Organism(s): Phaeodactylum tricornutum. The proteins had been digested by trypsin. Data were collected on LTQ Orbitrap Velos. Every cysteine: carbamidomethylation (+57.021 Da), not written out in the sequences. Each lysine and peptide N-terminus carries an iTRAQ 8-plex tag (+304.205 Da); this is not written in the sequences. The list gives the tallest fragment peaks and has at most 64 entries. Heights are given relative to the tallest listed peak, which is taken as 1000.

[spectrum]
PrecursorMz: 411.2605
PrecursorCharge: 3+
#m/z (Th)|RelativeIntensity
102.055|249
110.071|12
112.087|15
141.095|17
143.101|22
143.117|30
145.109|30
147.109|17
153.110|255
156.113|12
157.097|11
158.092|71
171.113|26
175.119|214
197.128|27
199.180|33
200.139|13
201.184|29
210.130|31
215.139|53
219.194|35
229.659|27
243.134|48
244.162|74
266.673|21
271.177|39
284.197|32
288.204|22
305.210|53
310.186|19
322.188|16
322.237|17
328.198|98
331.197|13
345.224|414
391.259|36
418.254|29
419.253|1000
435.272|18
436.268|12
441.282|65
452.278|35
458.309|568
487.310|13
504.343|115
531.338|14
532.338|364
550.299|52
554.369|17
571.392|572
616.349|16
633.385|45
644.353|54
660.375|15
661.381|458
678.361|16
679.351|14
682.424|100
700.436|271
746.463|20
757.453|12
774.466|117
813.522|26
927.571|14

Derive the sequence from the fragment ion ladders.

Taking the precursor at m/z 411.2605 with its charge of 3+, we get a neutral mass of 1230.760 Da.

y series, reading in from the C-terminus, initial value water plus a proton (19.018):
y1 175.119: +156.101 = R
y2 288.204: +113.085 = L/I
y3 345.224: +57.020 = G
y4 458.309: +113.085 = L/I
y5 571.392: +113.083 = L/I
y6 700.436: +129.044 = E
y7 813.522: +113.086 = L/I
Gap between the last y ion and the whole peptide (MH+): 418.24 = N with the terminal +304.21

The b series goes from the N-terminus, and its starting value is a proton (1.007):
b1 419.253: +418.246 = N with the terminal +304.21
b2 532.338: +113.085 = L/I
b3 661.381: +129.043 = E
b4 774.466: +113.085 = L/I

The spectrum matches NIEILGLR, whose calculated mass is 1230.760 Da. The steps do not tell L from I, so the letters chosen there are not shown by the ladders.

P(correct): 85%
Other contenders: NLEIIGIR (10%)
Peak assignments (top candidate): [(419.253, "b1+"), (571.392, "y5+"), (458.309, "y4+"), (661.381, "b3+"), (345.224, "y3+"), (532.338, "b2+"), (700.436, "y6+"), (102.055, "immonium E"), (175.119, "y1+"), (774.466, "b4+"), (504.343, "a2+"), (682.424, "y6-H2O+"), (328.198, "y3-NH3+"), (158.092, "y1-NH3+"), (441.282, "y4-NH3+"), (644.353, "b3-NH3+"), (305.210, "intact tag"), (215.139, "int(IE-CO)"), (243.134, "int(IE)"), (633.385, "a3+"), (271.177, "y2-NH3+"), (391.259, "a1+"), (284.197, "int(ILG)"), (143.117, "int(LG-CO)"), (229.659, "y4++"), (813.522, "y7+"), (171.113, "int(LG)"), (288.204, "y2+"), (554.369, "y5-NH3+"), (112.087, "immonium R-NH3")]